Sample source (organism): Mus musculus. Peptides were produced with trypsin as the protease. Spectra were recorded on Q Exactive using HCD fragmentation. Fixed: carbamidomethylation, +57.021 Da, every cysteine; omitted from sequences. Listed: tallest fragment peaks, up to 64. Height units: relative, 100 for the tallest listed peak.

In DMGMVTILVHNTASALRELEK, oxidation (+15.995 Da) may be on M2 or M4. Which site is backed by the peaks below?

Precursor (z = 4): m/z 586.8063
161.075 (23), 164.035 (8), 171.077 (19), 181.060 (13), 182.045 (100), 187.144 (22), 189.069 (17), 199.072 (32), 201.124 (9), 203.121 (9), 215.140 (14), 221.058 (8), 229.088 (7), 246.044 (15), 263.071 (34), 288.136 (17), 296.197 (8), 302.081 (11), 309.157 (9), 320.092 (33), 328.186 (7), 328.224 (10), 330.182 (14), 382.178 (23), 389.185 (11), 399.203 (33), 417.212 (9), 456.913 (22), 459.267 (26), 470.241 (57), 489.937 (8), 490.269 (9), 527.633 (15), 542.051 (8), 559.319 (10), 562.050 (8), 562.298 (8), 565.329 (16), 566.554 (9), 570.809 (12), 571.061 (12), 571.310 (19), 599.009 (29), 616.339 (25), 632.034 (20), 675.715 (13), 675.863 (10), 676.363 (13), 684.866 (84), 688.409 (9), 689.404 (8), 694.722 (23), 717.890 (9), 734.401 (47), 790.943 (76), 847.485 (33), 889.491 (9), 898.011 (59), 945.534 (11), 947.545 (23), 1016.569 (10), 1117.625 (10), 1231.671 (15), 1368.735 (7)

Modification at M2 explains b2 at 263.071, b3 at 320.092 and y19+++ at 694.722; modification at M4 does not. The modification resides on M2; written in full, DM(ox)GMVTILVHNTASALRELEK.

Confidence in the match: 99%
Fragment matches: y12++ 684.866; y14++ 790.943; y16++ 898.011; y13++ 734.401; b2 263.071; y15++ 847.485; b3 320.092; b2-CH4SO 199.072; y16+++ 599.009; y11++ 616.339; y19+++ 694.722; y17++ 947.545; internal-GM-CO 161.075; y12+++ 456.913; internal-TI-CO 187.144; y17+++ 632.034; parent-CH4SO++++ 13C2 571.310; internal-GM 189.069; internal-GMV 288.136; y15+++ 565.329; y14+++ 527.633; y11 1231.671; internal-TI 215.140; y18+++ 675.715; y12-NH3++ 676.363; parent-CH4SO++++ 13C 571.061; parent-CH4SO++++ 570.809; y8 945.534; internal-GMVT 389.185; b3-H2O 302.081; internal-TIL 328.224; y9 1016.569; y12-H2O++ 675.863; y10 1117.625; y10++ 559.319; y13+++ 13C 490.269; internal-VT 201.124; y16-NH3++ 889.491; y13+++ 489.937; y12 1368.735